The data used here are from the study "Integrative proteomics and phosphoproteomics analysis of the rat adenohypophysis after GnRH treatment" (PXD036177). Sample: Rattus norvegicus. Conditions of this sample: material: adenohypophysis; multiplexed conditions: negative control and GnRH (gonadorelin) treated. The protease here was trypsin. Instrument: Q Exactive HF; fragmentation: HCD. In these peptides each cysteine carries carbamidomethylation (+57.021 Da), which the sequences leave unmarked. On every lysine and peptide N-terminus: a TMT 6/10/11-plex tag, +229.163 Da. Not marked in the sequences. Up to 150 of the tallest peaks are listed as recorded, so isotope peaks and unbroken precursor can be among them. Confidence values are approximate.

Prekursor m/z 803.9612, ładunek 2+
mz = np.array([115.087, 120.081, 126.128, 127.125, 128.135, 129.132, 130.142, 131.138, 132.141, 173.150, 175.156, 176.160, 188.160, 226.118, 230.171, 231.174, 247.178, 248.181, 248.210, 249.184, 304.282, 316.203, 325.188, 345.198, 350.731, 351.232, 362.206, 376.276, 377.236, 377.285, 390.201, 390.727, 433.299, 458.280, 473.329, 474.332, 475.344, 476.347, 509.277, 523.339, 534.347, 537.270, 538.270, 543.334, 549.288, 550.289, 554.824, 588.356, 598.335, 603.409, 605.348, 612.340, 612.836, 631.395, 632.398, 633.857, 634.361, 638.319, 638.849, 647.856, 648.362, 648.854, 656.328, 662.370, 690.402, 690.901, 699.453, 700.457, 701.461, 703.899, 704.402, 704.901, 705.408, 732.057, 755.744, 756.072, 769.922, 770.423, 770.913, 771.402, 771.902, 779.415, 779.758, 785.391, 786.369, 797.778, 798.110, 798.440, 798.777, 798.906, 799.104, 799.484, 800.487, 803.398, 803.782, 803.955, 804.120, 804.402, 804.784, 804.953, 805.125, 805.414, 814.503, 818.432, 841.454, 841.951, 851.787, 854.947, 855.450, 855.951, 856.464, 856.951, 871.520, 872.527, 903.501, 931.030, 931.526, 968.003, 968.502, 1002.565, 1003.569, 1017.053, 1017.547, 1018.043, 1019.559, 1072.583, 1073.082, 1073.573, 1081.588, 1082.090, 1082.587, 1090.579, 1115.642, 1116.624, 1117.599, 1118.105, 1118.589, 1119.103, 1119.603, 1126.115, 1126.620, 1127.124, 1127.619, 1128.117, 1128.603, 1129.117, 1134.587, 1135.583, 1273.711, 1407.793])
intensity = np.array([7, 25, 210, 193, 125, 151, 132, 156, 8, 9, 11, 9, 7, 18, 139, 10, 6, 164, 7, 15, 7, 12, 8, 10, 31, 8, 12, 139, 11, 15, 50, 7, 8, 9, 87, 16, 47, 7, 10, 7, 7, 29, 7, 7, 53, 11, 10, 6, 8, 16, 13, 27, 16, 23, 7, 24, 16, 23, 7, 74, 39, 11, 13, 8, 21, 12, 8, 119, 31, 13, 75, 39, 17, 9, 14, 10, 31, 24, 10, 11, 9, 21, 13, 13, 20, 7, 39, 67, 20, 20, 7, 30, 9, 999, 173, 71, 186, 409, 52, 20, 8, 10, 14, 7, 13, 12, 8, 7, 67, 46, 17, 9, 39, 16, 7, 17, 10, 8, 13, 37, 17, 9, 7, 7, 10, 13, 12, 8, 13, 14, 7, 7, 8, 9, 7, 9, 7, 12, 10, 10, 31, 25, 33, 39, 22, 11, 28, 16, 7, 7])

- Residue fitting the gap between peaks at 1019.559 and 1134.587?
  Observed 115.028, residue mass 115.027, matched to aspartate (D).

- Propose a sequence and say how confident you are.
  DLFVTVDDPK (prob. 99%)

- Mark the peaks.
  120.081 (immonium F); 126.128 (reporter); 127.125 (reporter); 128.135 (reporter); 129.132 (reporter); 130.142 (reporter); 131.138 (reporter); 132.141 (reporter+i); 230.171 (cleaved tag); 231.174 (cleaved tag+i); 345.198 (b1); 376.276 (y1); 458.280 (b2); 473.329 (y2); 474.332 (y2+i); 588.356 (y3); 605.348 (b3); 803.955 (parent^2); 903.501 (y6); 1002.565 (y7); 1003.569 (y7+i); 1019.559 (b7); 1134.587 (b8); 1135.583 (b8+i)

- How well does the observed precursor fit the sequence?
  +3.7 ppm, based on a calculated m/z of 803.9583.

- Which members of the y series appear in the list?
  y1, y2, y3, y6 and y7.

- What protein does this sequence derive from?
  Sorting nexin-30 (Snx30, A0A0G2JUF2), residues 90 to 99.